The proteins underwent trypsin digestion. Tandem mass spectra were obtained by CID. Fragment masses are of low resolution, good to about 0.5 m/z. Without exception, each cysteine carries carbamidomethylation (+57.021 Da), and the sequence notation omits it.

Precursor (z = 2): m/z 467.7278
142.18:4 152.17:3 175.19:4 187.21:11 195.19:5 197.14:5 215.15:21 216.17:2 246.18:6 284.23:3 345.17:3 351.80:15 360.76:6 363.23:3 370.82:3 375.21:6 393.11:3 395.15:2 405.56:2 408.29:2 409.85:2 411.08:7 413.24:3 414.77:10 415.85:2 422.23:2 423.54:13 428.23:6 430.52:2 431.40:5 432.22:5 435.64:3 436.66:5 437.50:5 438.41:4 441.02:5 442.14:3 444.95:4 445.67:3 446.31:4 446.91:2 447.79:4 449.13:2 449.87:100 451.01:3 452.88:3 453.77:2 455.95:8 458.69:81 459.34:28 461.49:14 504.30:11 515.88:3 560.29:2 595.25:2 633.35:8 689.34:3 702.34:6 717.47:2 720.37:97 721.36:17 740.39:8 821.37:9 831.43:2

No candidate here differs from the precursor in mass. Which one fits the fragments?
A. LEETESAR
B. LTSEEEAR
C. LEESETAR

Choice B (LTSEEEAR).

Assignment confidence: 99%
Peak annotations: y1 175.19 | a2 187.21 | b2-H2O 197.14 | b2 215.15 | y2 246.18 | b3-H2O 284.23 | y6-H2O++ 351.80 | y3 375.21 | b4-H2O 413.24 | p-H2O++ 458.69 | y4 504.30 | b5 560.29 | y5 633.35 | b6 689.34 | y6-H2O 702.34 | y6 720.37 | y6 iso1 721.36 | y7 821.37